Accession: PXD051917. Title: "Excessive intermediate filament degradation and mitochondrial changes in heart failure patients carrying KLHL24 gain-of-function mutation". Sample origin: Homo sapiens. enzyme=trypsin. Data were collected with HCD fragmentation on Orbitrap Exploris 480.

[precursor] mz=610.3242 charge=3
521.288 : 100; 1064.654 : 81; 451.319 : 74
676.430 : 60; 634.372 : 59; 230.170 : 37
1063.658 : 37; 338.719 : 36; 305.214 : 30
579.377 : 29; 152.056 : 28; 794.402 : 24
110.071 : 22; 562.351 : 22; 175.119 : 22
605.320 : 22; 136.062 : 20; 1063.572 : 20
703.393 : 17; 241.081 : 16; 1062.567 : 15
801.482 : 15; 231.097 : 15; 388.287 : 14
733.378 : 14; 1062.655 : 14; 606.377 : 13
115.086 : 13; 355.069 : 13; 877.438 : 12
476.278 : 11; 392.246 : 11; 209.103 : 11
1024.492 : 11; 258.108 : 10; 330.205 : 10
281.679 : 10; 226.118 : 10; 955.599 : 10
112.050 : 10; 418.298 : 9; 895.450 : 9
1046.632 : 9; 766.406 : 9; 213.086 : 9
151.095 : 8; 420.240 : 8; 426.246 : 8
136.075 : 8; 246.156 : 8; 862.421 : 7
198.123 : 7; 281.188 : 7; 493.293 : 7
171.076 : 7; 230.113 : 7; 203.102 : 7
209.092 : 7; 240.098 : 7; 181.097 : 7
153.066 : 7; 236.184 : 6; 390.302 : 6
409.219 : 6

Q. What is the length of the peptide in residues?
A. Number of residues: 10.

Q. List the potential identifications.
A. [+304.2071]-SEIC[+57.0215]TEEPQK[+304.2071]
Confidence: 0.99

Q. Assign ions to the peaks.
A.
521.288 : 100 [b2]; 1064.654 : 81 [?]; 451.319 : 74 [y1]
676.430 : 60 [y3]; 634.372 : 59 [b3]; 230.170 : 37 [?]
1063.658 : 37 [?]; 338.719 : 36 [y3^2]; 305.214 : 30 [whole tag]
579.377 : 29 [y2]; 152.056 : 28 [?]; 794.402 : 24 [b4]
110.071 : 22 [?]; 562.351 : 22 [y2-NH3]; 175.119 : 22 [?]
605.320 : 22 [?]; 136.062 : 20 [?]; 1063.572 : 20 [?]
703.393 : 17 [?]; 241.081 : 16 [?]; 1062.567 : 15 [?]
801.482 : 15 [?]; 231.097 : 15 [int TE]; 388.287 : 14 [?]
733.378 : 14 [?]; 1062.655 : 14 [?]; 606.377 : 13 [a3]
115.086 : 13 [?]; 355.069 : 13 [?]; 877.438 : 12 [b5-H2O]
476.278 : 11 [?]; 392.246 : 11 [b1]; 209.103 : 11 [?]
1024.492 : 11 [b6]; 258.108 : 10 [?]; 330.205 : 10 [y3-NH3^2]
281.679 : 10 [y2-NH3^2]; 226.118 : 10 [int PQ]; 955.599 : 10 [?]
112.050 : 10 [?]; 418.298 : 9 [?]; 895.450 : 9 [b5]
1046.632 : 9 [?]; 766.406 : 9 [a4]; 213.086 : 9 [int TE-H2O]
151.095 : 8 [?]; 420.240 : 8 [?]; 426.246 : 8 [?]
136.075 : 8 [?]; 246.156 : 8 [?]; 862.421 : 7 [?]
198.123 : 7 [int PQ-CO]; 281.188 : 7 [?]; 493.293 : 7 [a2]
171.076 : 7 [?]; 230.113 : 7 [?]; 203.102 : 7 [int TE-CO]
209.092 : 7 [?]; 240.098 : 7 [?]; 181.097 : 7 [?]
153.066 : 7 [?]; 236.184 : 6 [?]; 390.302 : 6 [?]
409.219 : 6 [?]